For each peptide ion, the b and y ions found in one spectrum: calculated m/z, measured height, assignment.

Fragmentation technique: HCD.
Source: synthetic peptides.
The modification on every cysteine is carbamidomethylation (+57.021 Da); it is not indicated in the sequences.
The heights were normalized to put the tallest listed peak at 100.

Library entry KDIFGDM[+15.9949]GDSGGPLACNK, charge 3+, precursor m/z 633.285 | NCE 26
147.113 : 7 (y1)
244.129 : 8 (b2)
261.156 : 13 (y2)
338.669 : 1 (b6^2)
351.684 : 100 (y6^2)
357.213 : 20 (b3)
380.195 : 28 (y7^2)
408.705 : 8 (y8^2)
412.186 : 8 (b7^2)
421.186 : 37 (y3)
440.697 : 2 (b8^2)
452.221 : 15 (y9^2)
492.223 : 55 (y4)
498.211 : 12 (b9^2)
504.282 : 27 (b4)
509.735 : 5 (y10^2)
538.245 : 2 (y11^2)
541.727 : 11 (b10^2)
561.303 : 3 (b5)
570.237 : 8 (b11^2)
598.748 : 15 (b12^2)
605.308 : 25 (y5)
611.763 : 2 (y12^2)
647.274 : 7 (b13^2)
676.330 : 17 (b6)
697.787 : 6 (y14^2)
702.360 : 74 (y6)
703.816 : 6 (b14^2)
739.335 : 4 (b15^2)
759.382 : 31 (y7)
771.322 : 5 (y15^2)
816.403 : 48 (y8)
823.365 : 8 (b7)
880.387 : 7 (b8)
903.435 : 33 (y9)
995.414 : 21 (b9)
1018.462 : 6 (y10)
1075.484 : 9 (y11)
1082.446 : 11 (b10)
1139.467 : 11 (b11)
1196.489 : 29 (b12)

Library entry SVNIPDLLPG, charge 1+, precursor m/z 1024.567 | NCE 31
173.092 : 16 (y2)
187.108 : 13 (b2)
286.176 : 11 (y3)
301.151 : 100 (b3)
414.235 : 25 (b4)
611.340 : 16 (y6)
739.398 : 53 (b7)
852.483 : 30 (b8)

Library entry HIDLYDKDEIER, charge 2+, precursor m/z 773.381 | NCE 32
175.119 : 43 (y1)
251.150 : 57 (b2)
366.177 : 27 (b3)
479.261 : 13 (b4)
546.288 : 25 (y4)
642.325 : 7 (b5)
661.315 : 12 (y5)
704.851 : 8 (y11^2)
757.352 : 8 (b6)
789.410 : 33 (y6)
904.437 : 26 (y7)
1067.500 : 30 (y8)
1180.584 : 19 (y9)
1295.611 : 100 (y10)
1408.695 : 12 (y11)

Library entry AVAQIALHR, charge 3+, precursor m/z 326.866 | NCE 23
171.113 : 29 (b2)
175.119 : 10 (y1)
213.135 : 2 (y3^2)
242.150 : 3 (b3)
248.653 : 2 (y4^2)
305.195 : 12 (y5^2)
312.178 : 15 (y2)
369.224 : 11 (y6^2)
370.208 : 2 (b4)
404.743 : 93 (y7^2)
425.262 : 24 (y3)
454.277 : 14 (y8^2)
483.293 : 2 (b5)
496.299 : 72 (y4)
609.383 : 100 (y5)
737.442 : 6 (y6)

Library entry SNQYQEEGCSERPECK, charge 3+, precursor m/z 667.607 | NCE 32
147.113 : 8 (y1)
202.082 : 54 (b2)
307.143 : 39 (y2)
330.141 : 41 (b3)
345.174 : 1 (y5^2)
453.211 : 6 (y7^2)
493.204 : 11 (b4)
533.239 : 31 (y4)
621.263 : 6 (b5)
626.258 : 40 (y10^2)
689.340 : 14 (y5)
690.780 : 71 (y11^2)
754.809 : 55 (y12^2)
818.383 : 6 (y6)
836.341 : 100 (y13^2)
900.370 : 19 (y14^2)
905.415 : 17 (y7)
1065.445 : 5 (y8)
1122.467 : 23 (y9)
1251.509 : 14 (y10)
1380.552 : 13 (y11)

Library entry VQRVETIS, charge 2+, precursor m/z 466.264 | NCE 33
106.050 : 17 (y1)
219.134 : 6 (y2)
228.134 : 3 (b2)
306.677 : 5 (b5^2)
357.201 : 7 (b6^2)
384.235 : 7 (b3)
483.304 : 4 (b4)
612.346 : 40 (b5)
704.394 : 7 (y6)
713.394 : 100 (b6)
826.478 : 11 (b7)
832.452 : 5 (y7)

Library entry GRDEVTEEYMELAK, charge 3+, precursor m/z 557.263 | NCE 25
147.113 : 24 (y1)
218.150 : 19 (y2)
296.162 : 8 (y5^2)
329.157 : 4 (b3)
329.661 : 25 (b6^2)
331.234 : 20 (y3)
377.694 : 30 (y6^2)
394.183 : 12 (b7^2)
458.199 : 29 (b4)
458.704 : 13 (b8^2)
460.277 : 27 (y4)
540.236 : 10 (b9^2)
557.268 : 83 (b5)
591.317 : 72 (y5)
658.315 : 44 (b6)
670.277 : 14 (b11^2)
754.380 : 100 (y6)
787.358 : 42 (b7)
883.423 : 74 (y7)
916.401 : 45 (b8)
1012.466 : 34 (y8)
1113.513 : 9 (y9)

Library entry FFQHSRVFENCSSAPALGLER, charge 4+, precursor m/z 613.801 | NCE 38
175.119 : 57 (y1)
294.179 : 4 (y5^2)
295.144 : 13 (b2)
304.162 : 11 (y2)
378.224 : 34 (y7^2)
402.201 : 7 (b6^2)
413.743 : 2 (y8^2)
417.246 : 10 (y3)
423.203 : 6 (b3)
431.544 : 6 (b10^3)
451.735 : 7 (b7^2)
474.267 : 100 (y4)
525.269 : 6 (b8^2)
560.262 : 5 (b4)
587.351 : 77 (y5)
589.791 : 29 (b9^2)
646.812 : 38 (b10^2)
658.388 : 65 (y6)
702.333 : 3 (y13^2)
726.828 : 13 (b11^2)
755.441 : 91 (y7)
770.344 : 6 (b12^2)
803.395 : 6 (b6)
813.860 : 3 (b13^2)
826.478 : 8 (y8)
902.463 : 8 (b7)
903.452 : 4 (y16^2)
913.510 : 6 (y9)
1049.532 : 10 (b8)
1178.574 : 12 (b9)
1292.617 : 6 (b10)

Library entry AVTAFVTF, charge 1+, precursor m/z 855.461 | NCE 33
166.086 : 6 (y1)
171.113 : 32 (b2)
267.134 : 49 (y2)
272.160 : 64 (b3)
343.198 : 100 (b4)
366.202 : 4 (y3)
490.266 : 100 (b5)
589.334 : 16 (b6)
690.382 : 6 (b7)

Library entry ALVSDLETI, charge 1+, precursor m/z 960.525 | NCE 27
132.102 : 5 (y1)
185.128 : 45 (b2)
233.150 : 17 (y2)
284.197 : 52 (b3)
362.192 : 8 (y3)
371.229 : 15 (b4)
486.256 : 100 (b5)
599.340 : 68 (b6)
677.335 : 4 (y6)
728.383 : 57 (b7)
776.404 : 7 (y7)
829.430 : 37 (b8)

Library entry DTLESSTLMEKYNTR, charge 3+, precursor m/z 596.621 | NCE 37
175.119 : 27 (y1)
217.082 : 36 (b2)
276.167 : 9 (y2)
330.166 : 9 (b3)
341.188 : 4 (y5^2)
390.210 : 15 (y3)
471.229 : 13 (y7^2)
527.771 : 13 (y8^2)
553.273 : 43 (y4)
578.295 : 14 (y9^2)
621.811 : 14 (y10^2)
665.327 : 44 (y11^2)
681.368 : 55 (y5)
729.848 : 23 (y12^2)
810.410 : 63 (y6)
941.451 : 100 (y7)
1054.535 : 37 (y8)
1155.583 : 13 (y9)
1242.615 : 10 (y10)
1329.647 : 5 (y11)

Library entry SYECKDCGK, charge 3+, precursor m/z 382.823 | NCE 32
147.113 : 43 (y1)
204.134 : 43 (y2)
240.100 : 5 (y4^2)
251.103 : 12 (b2)
304.147 : 8 (y5^2)
364.165 : 91 (y3)
384.162 : 49 (y6^2)
448.684 : 7 (y7^2)
479.192 : 100 (y4)
530.215 : 11 (y8^2)
607.287 : 55 (y5)
767.317 : 32 (y6)
896.360 : 9 (y7)